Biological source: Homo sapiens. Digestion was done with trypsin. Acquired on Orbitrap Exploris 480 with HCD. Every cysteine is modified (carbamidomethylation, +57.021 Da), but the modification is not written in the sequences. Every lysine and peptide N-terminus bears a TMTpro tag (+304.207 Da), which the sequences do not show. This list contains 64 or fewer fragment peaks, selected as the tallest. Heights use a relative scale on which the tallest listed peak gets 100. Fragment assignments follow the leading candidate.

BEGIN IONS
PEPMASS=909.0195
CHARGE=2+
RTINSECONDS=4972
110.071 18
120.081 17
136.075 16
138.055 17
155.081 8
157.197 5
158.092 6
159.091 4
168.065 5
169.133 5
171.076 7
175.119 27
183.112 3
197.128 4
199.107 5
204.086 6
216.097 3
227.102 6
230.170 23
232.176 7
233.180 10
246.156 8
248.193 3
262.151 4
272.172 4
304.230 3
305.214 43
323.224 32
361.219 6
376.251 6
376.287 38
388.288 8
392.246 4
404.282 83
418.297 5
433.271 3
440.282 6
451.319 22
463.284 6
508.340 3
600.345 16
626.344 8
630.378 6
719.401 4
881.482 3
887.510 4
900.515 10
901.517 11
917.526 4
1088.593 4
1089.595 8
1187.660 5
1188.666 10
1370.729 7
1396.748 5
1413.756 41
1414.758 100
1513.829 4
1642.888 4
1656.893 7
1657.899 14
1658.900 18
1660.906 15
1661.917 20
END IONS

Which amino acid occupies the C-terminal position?
R (arginine).

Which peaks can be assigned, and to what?
y1-17: 158.092
y1: 175.119
y2: 262.151
whole tag: 305.214
y3: 361.219
a1: 376.287
b1: 404.282
b3: 630.378
y8: 900.515
y8 iso1: 901.517
b6: 917.526
y10: 1088.593
y11: 1187.660
y13: 1413.756

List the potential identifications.
VPQ[Deamidated]VSTPTLVEVSR (confidence 95%)

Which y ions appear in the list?
y1, y2, y3, y8, y10, y11 and y13.

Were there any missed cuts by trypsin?
Missed cleavages: none.

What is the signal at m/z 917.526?
The peak at m/z 917.526 comes from b6, that is, the first 6 residues (VPQVST), charge 1+.